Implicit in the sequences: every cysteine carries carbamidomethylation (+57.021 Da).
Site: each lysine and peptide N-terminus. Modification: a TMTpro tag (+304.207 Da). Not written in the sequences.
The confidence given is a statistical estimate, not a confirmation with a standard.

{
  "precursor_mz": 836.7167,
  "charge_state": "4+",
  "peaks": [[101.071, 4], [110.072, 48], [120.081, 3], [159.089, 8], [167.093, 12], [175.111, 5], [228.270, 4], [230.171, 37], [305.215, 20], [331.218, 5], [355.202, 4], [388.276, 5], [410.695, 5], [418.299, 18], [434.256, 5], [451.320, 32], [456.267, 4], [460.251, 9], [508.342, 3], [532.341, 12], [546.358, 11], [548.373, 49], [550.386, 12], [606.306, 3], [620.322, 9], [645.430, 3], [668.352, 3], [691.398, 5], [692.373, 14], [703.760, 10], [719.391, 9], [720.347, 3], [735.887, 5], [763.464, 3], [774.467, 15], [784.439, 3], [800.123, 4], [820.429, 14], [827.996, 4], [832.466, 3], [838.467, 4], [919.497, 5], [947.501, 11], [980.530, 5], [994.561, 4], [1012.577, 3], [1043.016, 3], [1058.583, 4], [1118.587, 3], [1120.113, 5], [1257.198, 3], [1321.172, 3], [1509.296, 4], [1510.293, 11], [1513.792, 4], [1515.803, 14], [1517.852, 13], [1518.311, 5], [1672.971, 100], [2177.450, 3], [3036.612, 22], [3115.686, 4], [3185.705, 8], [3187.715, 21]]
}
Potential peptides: {"EEGVIDSSDKEIVAEAERLDVK": "90%"}
Modifications: only the fixed ones; Formula: C126[13C]21H246N30[15N]6O50; Calculated mass: 3342.8340 Da; Mass error: +1.1 ppm; Matched intensity: 16%; Backbone bonds with an ion: 8 of 21; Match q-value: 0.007; Source protein: Eukaryotic translation initiation factor 5 (EIF5, P55010); Taxon: Homo sapiens
Peak labels: 305.22 is tag ion | 434.26 is b1 | 451.32 is y1 | 550.39 is y2 | 620.32 is b3 | 691.40 is a4 | 719.39 is b4 | 832.47 is b5 | 838.47 is y12^2+ | 947.50 is b6

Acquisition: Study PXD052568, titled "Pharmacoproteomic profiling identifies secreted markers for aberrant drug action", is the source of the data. The sample is from Homo sapiens. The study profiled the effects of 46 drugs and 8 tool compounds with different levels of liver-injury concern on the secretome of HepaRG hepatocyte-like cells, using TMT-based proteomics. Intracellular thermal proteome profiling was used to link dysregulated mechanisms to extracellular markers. Sample details: strain: HepaRG. Peptides were produced with trypsin as the protease.